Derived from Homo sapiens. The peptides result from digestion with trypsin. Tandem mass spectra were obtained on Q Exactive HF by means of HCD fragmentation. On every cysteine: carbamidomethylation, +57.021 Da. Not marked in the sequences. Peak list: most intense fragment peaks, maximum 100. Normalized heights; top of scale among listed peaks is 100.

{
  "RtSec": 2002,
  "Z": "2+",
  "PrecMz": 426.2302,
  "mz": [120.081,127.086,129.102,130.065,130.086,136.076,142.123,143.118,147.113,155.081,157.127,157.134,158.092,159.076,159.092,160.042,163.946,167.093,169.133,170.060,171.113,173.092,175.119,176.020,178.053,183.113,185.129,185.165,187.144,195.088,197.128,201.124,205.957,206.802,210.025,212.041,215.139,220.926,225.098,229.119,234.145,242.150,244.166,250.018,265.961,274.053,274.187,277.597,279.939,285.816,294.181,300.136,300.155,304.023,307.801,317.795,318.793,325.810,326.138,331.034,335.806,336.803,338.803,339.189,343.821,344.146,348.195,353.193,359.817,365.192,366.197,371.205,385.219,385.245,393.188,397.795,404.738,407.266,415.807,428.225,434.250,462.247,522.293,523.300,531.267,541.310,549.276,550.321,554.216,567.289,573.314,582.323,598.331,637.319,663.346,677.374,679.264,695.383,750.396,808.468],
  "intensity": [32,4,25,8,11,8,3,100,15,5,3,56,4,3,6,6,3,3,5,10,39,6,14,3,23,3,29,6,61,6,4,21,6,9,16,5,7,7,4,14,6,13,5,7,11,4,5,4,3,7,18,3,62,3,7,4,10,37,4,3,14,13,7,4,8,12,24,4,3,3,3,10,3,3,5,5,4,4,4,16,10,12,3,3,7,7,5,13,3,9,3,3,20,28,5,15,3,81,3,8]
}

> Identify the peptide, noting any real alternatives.
TIDDIFK, near certain

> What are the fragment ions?
120.081  imm. F
129.102  y1-H2O
130.086  y1-NH3
147.113  y1
187.144  a2
197.128  b2-H2O
215.139  b2
294.181  y2
407.266  y3
522.293  y4
637.319  y5
750.396  y6
Further peaks fit a co-eluting peptide: AVAIDLPGLGHSK, charge 3, m/z 426.58; its peaks: b2 171.113, y2 234.145, b3 242.150, y3 371.205, y4 428.225, y5 541.310, y6 598.331, y7 695.383, y8 808.468